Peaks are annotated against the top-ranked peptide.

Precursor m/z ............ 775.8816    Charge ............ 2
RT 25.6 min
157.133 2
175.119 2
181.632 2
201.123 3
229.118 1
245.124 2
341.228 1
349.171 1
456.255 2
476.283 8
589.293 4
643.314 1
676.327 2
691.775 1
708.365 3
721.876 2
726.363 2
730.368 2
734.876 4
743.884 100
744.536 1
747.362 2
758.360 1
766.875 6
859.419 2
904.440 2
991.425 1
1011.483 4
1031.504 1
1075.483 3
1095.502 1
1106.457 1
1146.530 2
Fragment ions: y1 (175.119) | y4 (476.283) | y10 (1095.502) | b3 (341.228) | b4 (456.255) | b10 (1075.483) | y2-NH3 (245.124) | y8-CH4SO (859.419) | y10-CH4SO (1031.504) | y11-CH4SO (1146.530) | b10-CH4SO (1011.483) | a2 (157.133) | parent-CH4SO++ (743.884) | parent-H2O++ (766.875)
Best hit: AIRDTAM(ox)ANDTLSR [fairly high, 90%]
Elemental formula: C61H107N21O24S | Error: -2.1 ppm | Residues whose order the peaks leave open: A1-R3, T5-D10, T11-S13

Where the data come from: The biological material was derived from Arabidopsis thaliana. Sample details: genotype: DCS3 overexpression (HA tag); treatment: immunoprecipitation bait DCS3 (HA tag). The digest was prepared with trypsin. Data were collected with HCD fragmentation on Orbitrap Fusion.